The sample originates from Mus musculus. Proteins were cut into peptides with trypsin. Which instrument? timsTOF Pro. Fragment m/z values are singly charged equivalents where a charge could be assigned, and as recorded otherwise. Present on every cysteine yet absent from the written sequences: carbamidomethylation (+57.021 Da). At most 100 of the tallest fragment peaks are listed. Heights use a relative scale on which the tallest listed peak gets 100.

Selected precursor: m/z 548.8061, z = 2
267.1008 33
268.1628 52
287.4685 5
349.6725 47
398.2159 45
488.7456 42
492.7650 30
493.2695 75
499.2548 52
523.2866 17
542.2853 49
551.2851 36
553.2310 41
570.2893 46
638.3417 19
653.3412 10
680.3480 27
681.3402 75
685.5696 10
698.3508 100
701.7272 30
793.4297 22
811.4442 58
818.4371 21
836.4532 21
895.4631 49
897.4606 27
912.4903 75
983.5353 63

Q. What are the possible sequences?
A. LATLQATHNK, secure

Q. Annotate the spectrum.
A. 268.1628 (b3-H2O); 398.2159 (y3); 499.2548 (y4); 570.2893 (y5); 680.3480 (y6-H2O); 681.3402 (y6-NH3); 698.3508 (y6); 793.4297 (y7-H2O); 811.4442 (y7); 818.4371 (b8-H2O); 836.4532 (b8); 895.4631 (y8-NH3); 912.4903 (y8); 983.5353 (y9)